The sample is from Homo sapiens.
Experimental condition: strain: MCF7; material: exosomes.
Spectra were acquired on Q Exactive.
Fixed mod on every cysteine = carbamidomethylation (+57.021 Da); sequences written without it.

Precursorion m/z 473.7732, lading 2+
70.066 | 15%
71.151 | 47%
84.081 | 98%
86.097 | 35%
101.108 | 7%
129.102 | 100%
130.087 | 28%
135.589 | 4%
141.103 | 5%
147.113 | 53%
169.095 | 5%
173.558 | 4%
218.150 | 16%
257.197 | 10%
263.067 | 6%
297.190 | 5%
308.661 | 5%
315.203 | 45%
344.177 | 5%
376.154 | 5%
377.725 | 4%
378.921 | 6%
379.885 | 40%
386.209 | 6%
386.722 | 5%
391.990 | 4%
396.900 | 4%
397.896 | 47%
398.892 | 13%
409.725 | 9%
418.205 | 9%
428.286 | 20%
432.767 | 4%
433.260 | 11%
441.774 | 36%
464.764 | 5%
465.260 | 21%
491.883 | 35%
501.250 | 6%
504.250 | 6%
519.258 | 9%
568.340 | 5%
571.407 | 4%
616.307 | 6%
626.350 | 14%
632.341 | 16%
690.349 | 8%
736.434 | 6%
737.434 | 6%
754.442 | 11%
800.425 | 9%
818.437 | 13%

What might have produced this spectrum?
KKM(+15.99)DIPAK
P(correct): 0.99

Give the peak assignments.
70.066: immonium P, 84.081: immonium K-NH3, 86.097: immonium L/I, 101.108: a1, 129.102: y1-H2O, 130.087: y1-NH3, 147.113: y1, 218.150: y2, 257.197: b2, 297.190: y3-H2O, 315.203: y3, 376.154: int. M(+15.99)DI, 377.725: y7-CH4SO++, 409.725: y7++, 428.286: y4, 441.774: precursor-CH4SO++, 464.764: precursor-H2O++, 465.260: precursor-NH3++, 501.250: b4-H2O, 504.250: int. KM(+15.99)DI, 519.258: b4, 568.340: b5-CH4SO, 626.350: y6-CH4SO, 632.341: b5, 690.349: y6, 736.434: b7-CH4SO, 754.442: y7-CH4SO, 800.425: b7, 818.437: y7

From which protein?
RNA-binding protein RO60 (RO60, P10155), residues 488 to 495.